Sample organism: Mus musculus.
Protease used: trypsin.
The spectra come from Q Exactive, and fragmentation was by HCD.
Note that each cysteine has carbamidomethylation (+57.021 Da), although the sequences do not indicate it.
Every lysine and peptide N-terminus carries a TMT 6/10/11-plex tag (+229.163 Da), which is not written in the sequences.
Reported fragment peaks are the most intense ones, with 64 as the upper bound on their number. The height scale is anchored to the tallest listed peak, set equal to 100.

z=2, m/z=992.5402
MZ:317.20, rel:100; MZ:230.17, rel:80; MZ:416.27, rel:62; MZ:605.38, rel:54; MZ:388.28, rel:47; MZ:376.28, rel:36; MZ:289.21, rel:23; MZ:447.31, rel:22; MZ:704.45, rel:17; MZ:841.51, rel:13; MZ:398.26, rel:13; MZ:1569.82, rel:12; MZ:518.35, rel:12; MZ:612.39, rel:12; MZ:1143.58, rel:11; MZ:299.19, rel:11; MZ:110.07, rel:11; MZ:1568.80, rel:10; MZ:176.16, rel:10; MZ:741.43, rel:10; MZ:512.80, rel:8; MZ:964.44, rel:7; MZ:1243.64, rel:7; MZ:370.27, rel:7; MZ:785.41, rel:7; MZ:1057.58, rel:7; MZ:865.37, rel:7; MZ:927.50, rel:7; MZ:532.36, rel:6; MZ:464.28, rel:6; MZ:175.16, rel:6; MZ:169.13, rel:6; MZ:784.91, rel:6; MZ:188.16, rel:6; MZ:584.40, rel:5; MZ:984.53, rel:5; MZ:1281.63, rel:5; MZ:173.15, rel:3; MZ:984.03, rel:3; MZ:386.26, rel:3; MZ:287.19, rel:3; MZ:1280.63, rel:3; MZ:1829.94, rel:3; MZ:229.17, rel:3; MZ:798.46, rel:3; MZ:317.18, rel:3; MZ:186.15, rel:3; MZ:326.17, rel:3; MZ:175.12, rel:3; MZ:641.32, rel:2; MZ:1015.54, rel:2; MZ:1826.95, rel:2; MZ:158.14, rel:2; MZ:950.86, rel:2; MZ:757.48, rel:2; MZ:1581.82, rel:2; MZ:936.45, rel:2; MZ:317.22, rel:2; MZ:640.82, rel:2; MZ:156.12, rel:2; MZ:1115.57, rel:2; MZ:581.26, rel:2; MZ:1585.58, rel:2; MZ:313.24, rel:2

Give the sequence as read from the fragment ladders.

Since the precursor at m/z 992.5402 has charge 2+, its neutral mass is 1983.066 Da.

y ladder as read from the C-terminus, with water plus a proton (19.018) as the base:
y1 376.28: +357.26 = K(+229.16)
y2 447.31: +71.03 = A
y3 518.35: +71.04 = A
y4 605.38: +87.03 = S
y5 704.45: +99.07 = V
y6 841.51: +137.06 = H
y8 1057.58: +216.07 = a gap that could be D + T, or E + S
y ion 1243.64: +186.06 = a gap that could be W, or A + D, or E + G
y ion 1568.80: +325.16 = a gap, left open
Remaining mass between the last y ion and MH+: 415.27 = a gap that could be S + V, after taking off the terminal +229.16

b series, N-terminal residue first, counted from a proton (1.007):
b1 317.20: +316.19 = S with the terminal +229.16
b2 416.27: +99.07 = V
b4 612.39: +196.12 = a gap that could be P + V
b5 741.43: +129.04 = E
b6 798.46: +57.03 = G
b7 927.50: +129.04 = E
b9 1143.58: +216.08 = a gap that could be D + T, or E + S
b10 1280.63: +137.05 = H

That gives SV(196.12 Da)EGE(216.08 Da)HVSAAK; these steps do not settle the rest.

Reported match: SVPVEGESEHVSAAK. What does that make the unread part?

PV weighs 196.121, for the gap of 196.12.
SE weighs 216.075, for the gap of 216.08.
Total: 1983.068 Da calculated, 1983.066 Da from the precursor.

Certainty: very strong
Peaks accounted for: 317.20: b1; 230.17: cleaved tag; 416.27: b2; 605.38: y4; 388.28: a2; 376.28: y1; 289.21: a1; 447.31: y2; 704.45: y5; 841.51: y6; 398.26: b2-H2O; 1569.82: y13 M+1; 518.35: y3; 612.39: b4; 1143.58: b9; 110.07: imm. H; 1568.80: y13; 741.43: b5; 1243.64: y10; 785.41: y13++ M+1; 1057.58: y8; 927.50: b7; 784.91: y13++; 584.40: a4; 984.53: precursor-NH3++ M+1; 984.03: precursor-NH3++; 1280.63: b10; 798.46: b6; 326.17: internal PVE; 641.32: b10++ M+1; 640.82: b10++